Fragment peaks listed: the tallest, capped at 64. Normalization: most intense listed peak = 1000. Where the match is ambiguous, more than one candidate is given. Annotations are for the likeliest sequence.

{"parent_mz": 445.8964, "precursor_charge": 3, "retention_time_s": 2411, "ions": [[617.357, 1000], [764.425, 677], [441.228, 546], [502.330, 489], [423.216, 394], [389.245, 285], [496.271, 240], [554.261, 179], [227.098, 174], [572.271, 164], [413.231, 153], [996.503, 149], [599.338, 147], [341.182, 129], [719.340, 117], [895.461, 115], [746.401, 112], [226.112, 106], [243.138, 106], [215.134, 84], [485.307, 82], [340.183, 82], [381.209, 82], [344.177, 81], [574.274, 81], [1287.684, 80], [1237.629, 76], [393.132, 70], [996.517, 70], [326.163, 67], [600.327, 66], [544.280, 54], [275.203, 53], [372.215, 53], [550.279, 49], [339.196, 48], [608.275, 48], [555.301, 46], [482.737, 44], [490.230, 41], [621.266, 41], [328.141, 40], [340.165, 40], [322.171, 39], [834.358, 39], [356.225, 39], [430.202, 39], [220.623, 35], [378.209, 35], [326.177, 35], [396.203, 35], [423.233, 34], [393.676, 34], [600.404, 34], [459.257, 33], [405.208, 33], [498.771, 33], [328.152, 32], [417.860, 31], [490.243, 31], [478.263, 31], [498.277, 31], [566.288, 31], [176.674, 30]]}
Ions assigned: y2 (275.203) | y3 (389.245) | y4 (502.330) | y5 (617.357) | y6 (764.425) | y7 (895.461) | y8 (996.517) | y8++ (498.771) | y9++ (555.301) | b2 (227.098) | b3 (340.183) | b4 (441.228) | b5 (572.271) | b6 (719.340) | b7 (834.358) | y3-NH3 (372.215) | y4-NH3 (485.307) | y5-H2O (599.338) | y5-NH3 (600.327) | y6-H2O (746.401) | y8-NH3++ (490.243) | b3-H2O (322.171) | b4-H2O (423.216) | b5-H2O (554.261) | int. EIT (344.177) | int. LNK (356.225)
Rank 1: PEITMFDLNKK
Posterior probability: 0.90
Theoretical neutral mass: 1334.6904 Da | Precursor error: -17.2 ppm | Explained intensity: 68% | Cleavages seen: 8 of 10 | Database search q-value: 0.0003 | Precursor neutral mass: 1334.667 Da | Termini: one end was not made by the enzyme | Order not fixed by the main ion series: P1-E2

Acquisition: Proteins were subjected to digestion with trypsin.